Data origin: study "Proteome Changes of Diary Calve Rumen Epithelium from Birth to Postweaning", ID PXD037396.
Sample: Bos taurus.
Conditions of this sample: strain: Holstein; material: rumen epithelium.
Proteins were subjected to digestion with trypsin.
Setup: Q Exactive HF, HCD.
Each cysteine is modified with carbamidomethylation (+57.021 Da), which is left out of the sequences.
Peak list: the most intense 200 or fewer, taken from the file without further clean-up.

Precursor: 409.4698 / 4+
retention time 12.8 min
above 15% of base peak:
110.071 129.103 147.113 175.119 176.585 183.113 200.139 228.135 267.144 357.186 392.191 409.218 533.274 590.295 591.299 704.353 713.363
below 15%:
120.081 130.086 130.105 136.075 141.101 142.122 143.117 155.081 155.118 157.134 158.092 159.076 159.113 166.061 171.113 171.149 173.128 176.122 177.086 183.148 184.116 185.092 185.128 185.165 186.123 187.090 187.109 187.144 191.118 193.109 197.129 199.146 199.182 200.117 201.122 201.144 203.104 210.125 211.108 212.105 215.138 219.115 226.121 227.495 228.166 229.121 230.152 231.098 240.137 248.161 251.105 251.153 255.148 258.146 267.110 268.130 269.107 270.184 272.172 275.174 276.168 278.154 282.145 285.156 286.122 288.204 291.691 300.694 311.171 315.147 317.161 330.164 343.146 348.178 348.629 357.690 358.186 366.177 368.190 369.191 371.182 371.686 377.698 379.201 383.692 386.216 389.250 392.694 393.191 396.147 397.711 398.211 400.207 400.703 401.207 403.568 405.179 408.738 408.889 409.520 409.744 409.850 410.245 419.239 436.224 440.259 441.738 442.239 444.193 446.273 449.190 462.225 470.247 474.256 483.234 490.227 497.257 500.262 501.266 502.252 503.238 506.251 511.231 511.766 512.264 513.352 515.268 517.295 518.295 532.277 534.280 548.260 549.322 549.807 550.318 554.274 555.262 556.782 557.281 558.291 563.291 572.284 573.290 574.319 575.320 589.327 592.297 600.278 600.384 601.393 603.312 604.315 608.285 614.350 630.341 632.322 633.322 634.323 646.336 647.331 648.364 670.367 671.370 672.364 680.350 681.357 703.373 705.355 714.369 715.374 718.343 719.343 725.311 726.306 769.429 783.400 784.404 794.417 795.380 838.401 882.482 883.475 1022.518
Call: VKEHQATLDINNPR
Est. probability: 90%
Calculated monoisotopic mass: 1633.8536 Da; Explained intensity: 10%
Fragment annotation:
175.119  y1
272.172  y2
386.216  y3
500.262  y4
704.353  y12++
794.417  b7
397.711  b7++
1022.518  b9
511.766  b9++
158.092  y1-NH3
255.148  y2-NH3
483.234  y4-NH3
110.071  immonium H
176.122  y1 isotope
398.211  b7++ isotope
501.266  y4 isotope
512.264  b9++ isotope